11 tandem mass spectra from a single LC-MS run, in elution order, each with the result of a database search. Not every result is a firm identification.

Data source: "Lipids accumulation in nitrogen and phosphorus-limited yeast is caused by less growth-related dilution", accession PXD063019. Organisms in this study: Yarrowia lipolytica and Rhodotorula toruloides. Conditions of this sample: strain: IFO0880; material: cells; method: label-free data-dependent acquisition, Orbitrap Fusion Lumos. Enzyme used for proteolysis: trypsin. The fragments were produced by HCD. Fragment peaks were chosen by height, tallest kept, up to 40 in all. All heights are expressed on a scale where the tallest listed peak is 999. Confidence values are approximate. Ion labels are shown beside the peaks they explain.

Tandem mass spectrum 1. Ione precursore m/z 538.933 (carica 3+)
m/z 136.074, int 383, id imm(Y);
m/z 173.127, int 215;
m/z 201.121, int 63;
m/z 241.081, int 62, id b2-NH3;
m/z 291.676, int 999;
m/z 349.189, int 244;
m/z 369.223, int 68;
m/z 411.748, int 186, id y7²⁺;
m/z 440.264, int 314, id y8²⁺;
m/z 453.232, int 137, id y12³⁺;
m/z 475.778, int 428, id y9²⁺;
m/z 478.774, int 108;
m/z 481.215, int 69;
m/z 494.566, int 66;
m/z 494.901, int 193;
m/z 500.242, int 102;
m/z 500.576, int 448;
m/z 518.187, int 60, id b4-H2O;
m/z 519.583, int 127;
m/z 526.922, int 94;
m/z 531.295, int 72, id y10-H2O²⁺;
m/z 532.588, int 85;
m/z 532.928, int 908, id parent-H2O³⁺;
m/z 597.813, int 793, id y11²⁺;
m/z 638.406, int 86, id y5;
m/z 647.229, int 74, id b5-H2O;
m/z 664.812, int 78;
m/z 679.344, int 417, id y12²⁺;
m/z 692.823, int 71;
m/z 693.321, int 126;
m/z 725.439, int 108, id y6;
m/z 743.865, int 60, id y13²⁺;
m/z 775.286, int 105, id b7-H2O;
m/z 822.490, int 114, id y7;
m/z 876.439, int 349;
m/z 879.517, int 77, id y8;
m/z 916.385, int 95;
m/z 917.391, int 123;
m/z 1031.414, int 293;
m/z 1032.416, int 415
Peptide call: QEYDEAGPSVVHRK, confident, 99%

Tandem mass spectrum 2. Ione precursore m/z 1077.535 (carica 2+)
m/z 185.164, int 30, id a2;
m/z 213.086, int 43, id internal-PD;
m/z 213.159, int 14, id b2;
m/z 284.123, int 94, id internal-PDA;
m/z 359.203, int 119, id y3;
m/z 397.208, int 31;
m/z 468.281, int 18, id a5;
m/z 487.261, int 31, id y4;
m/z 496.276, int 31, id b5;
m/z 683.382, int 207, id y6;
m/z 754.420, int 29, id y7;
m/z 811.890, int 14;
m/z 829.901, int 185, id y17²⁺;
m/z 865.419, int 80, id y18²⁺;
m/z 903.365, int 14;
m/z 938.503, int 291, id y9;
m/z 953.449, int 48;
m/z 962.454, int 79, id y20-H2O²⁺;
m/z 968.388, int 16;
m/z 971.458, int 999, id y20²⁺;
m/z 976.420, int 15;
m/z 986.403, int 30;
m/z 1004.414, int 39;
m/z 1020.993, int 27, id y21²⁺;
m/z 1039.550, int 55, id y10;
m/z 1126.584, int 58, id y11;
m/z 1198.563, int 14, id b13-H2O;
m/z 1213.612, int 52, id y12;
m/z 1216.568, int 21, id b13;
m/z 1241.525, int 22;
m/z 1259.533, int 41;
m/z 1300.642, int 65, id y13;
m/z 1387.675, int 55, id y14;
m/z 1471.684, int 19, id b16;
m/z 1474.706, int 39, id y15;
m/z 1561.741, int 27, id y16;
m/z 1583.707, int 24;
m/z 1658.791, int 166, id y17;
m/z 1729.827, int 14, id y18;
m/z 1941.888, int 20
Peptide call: LVPDAPSSSSSSTPSAPVQPSR, confident, 99%

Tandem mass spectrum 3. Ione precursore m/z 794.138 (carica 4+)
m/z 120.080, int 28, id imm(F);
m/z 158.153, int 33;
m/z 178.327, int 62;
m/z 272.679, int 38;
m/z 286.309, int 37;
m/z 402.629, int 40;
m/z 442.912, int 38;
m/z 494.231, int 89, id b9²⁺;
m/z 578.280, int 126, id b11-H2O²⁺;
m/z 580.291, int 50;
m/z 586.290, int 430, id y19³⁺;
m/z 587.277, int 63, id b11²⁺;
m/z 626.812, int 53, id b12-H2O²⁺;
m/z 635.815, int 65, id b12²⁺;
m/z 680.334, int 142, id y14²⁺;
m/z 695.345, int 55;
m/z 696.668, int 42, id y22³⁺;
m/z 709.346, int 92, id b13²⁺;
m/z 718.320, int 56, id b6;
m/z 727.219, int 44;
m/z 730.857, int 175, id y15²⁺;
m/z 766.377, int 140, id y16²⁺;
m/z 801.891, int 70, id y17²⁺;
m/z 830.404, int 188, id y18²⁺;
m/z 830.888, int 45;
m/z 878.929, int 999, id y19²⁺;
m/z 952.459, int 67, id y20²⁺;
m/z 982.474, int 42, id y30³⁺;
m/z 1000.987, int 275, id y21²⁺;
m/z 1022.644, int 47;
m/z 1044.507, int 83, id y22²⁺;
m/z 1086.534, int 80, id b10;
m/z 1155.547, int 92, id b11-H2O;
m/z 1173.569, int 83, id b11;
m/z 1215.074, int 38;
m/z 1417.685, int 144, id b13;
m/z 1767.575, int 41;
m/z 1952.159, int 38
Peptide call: VETHNHPTAVSPFPGAATGSGGEIRDEGAVGR, probable, 90%

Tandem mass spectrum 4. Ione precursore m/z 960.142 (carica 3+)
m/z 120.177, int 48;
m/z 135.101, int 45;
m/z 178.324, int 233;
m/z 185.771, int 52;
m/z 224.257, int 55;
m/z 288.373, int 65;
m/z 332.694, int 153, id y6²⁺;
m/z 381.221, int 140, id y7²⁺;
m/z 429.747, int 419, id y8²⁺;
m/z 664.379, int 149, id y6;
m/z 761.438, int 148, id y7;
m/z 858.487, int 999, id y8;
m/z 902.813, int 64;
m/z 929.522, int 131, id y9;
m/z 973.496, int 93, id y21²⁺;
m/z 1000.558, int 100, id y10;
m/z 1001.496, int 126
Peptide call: TNSSSSAGGLASPGLATGTSSSAAPPPPPPTR, possible, 60% / something else, possible, 40%

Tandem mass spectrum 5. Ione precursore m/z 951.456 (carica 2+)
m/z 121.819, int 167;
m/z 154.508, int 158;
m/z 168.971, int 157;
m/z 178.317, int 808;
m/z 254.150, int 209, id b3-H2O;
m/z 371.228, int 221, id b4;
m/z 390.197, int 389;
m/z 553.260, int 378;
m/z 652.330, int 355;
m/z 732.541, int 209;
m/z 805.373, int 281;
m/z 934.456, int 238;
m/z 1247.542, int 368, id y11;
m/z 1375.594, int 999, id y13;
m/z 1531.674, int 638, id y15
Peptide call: ASLVGVGAGEVDEESETPR, possible, 60% / something else, possible, 40%

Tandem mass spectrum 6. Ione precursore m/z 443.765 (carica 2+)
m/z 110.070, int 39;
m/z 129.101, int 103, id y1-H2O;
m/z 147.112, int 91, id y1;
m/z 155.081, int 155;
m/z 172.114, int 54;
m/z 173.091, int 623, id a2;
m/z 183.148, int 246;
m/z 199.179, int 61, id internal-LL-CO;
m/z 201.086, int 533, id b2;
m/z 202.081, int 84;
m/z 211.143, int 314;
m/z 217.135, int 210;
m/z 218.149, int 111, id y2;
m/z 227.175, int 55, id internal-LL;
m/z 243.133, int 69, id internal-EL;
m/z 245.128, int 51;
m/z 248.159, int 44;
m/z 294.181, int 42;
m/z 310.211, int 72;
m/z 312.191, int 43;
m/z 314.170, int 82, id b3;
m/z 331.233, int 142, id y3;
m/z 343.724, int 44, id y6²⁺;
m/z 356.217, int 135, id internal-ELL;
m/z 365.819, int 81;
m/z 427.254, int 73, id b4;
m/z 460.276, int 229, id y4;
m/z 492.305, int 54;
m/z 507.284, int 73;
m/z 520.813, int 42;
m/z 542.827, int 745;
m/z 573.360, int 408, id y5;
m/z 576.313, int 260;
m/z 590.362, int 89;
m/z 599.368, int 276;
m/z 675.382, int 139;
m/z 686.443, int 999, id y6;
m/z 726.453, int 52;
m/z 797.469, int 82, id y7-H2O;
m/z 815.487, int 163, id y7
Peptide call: AELLELAK, confident, 98%

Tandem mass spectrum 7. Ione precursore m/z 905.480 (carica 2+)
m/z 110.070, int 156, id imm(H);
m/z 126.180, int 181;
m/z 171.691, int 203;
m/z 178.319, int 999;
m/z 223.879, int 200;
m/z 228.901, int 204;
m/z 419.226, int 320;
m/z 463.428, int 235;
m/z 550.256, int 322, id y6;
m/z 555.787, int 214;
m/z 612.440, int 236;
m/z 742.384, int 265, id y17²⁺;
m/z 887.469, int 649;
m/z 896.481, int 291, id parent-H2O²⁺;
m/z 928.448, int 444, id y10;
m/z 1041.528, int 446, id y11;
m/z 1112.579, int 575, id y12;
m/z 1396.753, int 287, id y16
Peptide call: LNVSGGAVALGHALGSSGSR, probable, 90%

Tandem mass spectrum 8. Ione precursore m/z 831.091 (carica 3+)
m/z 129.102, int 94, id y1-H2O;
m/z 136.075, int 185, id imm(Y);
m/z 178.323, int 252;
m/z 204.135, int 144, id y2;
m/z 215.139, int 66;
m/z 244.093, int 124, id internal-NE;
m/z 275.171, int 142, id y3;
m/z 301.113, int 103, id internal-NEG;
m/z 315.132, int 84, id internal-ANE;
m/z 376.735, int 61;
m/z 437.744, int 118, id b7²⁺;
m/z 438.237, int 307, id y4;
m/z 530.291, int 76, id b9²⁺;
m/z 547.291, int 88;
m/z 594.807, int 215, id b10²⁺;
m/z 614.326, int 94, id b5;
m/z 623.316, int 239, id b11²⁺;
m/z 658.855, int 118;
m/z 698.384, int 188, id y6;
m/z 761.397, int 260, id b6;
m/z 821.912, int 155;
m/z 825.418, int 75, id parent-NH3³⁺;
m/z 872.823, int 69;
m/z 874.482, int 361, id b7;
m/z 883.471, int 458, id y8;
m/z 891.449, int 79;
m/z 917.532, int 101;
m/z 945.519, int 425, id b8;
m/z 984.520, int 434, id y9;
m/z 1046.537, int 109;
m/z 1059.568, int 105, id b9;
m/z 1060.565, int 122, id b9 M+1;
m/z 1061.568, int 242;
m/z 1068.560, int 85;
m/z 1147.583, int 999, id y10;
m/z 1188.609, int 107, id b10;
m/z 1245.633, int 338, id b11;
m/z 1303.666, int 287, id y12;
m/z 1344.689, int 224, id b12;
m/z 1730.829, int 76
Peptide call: QRVETFIANEGVYTGQFIYAGK, confident, 98%

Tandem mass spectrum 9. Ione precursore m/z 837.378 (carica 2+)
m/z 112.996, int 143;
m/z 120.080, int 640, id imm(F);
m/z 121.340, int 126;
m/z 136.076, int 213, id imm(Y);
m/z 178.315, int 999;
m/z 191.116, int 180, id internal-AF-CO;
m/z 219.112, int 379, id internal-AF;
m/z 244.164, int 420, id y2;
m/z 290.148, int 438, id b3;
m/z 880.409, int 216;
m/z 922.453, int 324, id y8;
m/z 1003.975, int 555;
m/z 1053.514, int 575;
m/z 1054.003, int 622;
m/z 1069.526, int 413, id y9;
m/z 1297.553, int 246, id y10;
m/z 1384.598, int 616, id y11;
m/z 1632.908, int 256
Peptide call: AAFSC(+125.05)FVYSEAEPK, probable, 90%

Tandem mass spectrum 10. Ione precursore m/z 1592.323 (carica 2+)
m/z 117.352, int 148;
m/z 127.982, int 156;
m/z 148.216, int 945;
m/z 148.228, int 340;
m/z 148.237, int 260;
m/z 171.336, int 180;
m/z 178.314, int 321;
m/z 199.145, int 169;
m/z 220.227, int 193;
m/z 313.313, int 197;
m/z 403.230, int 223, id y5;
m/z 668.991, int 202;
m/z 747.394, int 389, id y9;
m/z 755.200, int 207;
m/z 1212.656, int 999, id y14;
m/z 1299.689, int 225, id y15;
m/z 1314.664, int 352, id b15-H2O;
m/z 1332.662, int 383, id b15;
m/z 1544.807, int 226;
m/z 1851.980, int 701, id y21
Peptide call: ASTTSLTSTIGGPASPPLSASSPPASISSGLAGGAK, possible, 60% / something else, possible, 40%

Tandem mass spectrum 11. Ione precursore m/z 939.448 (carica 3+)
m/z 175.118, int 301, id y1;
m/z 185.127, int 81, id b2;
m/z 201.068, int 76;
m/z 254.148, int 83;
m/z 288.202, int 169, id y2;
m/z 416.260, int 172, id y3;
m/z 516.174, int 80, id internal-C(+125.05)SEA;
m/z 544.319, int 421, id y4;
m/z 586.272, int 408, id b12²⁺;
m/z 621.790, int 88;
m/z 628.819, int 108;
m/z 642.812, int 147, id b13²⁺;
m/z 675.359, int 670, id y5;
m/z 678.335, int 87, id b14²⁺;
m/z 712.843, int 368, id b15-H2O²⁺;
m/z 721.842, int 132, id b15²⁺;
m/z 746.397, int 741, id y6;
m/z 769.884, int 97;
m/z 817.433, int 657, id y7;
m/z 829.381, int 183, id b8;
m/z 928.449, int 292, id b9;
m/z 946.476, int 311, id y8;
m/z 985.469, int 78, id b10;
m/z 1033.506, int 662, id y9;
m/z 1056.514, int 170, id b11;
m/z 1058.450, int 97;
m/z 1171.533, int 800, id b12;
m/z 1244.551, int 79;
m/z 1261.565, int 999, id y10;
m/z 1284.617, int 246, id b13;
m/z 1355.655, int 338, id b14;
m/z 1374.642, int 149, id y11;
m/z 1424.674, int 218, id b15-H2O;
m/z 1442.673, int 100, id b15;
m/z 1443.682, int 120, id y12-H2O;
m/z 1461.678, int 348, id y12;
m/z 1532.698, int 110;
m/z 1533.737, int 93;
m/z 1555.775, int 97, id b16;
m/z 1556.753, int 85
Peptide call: IAADTHGYVGADIASLC(+125.05)SEAAMQQIR, confident, 99%